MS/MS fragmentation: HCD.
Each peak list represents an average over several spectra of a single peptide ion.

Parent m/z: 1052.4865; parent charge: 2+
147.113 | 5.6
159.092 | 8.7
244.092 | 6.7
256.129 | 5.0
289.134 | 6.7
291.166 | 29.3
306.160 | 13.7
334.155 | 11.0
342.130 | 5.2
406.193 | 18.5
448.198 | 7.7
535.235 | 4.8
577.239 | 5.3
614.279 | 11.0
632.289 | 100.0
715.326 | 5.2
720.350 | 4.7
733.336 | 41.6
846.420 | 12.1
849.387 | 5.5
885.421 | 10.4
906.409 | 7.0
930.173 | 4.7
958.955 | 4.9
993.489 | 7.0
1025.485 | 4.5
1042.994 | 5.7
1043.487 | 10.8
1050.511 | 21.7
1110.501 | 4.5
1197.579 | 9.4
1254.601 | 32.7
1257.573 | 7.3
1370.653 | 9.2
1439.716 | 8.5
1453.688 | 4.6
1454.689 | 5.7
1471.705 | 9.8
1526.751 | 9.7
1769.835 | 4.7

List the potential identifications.
WFNESK[Carboxymethyl]GFGFITPEDGSK
Estimated probability: 99%

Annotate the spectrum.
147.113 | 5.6 y1
159.092 | 8.7 immonium W
244.092 | 6.7 internal-NE
256.129 | 5.0 ?
289.134 | 6.7 ?
291.166 | 29.3 y3
306.160 | 13.7 a2
334.155 | 11.0 b2
342.130 | 5.2 internal-PED
406.193 | 18.5 y4
448.198 | 7.7 b3
535.235 | 4.8 y5
577.239 | 5.3 b4
614.279 | 11.0 y6-H2O
632.289 | 100.0 y6
715.326 | 5.2 y7-H2O
720.350 | 4.7 ?
733.336 | 41.6 y7
846.420 | 12.1 y8
849.387 | 5.5 ?
885.421 | 10.4 ?
906.409 | 7.0 ?
930.173 | 4.7 ?
958.955 | 4.9 ?
993.489 | 7.0 y9
1025.485 | 4.5 ?
1042.994 | 5.7 ?
1043.487 | 10.8 p-H2O++
1050.511 | 21.7 y10
1110.501 | 4.5 ?
1197.579 | 9.4 y11
1254.601 | 32.7 y12
1257.573 | 7.3 ?
1370.653 | 9.2 ?
1439.716 | 8.5 ?
1453.688 | 4.6 ?
1454.689 | 5.7 ?
1471.705 | 9.8 ?
1526.751 | 9.7 ?
1769.835 | 4.7 ?

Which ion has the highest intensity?
That peak, m/z 632.289, is y6: the last 6 residues (PEDGSK), charge 1+.

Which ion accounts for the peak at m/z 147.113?
The peak at m/z 147.113 is the ion y1, which here means the last residue (K), charge 1+.

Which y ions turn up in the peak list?
y1, y3, y4, y5, y6, y7, y8, y9, y10, y11 and y12.

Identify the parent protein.
Cold shock-like protein CspE (cspE, P0A972), residues 10 to 27.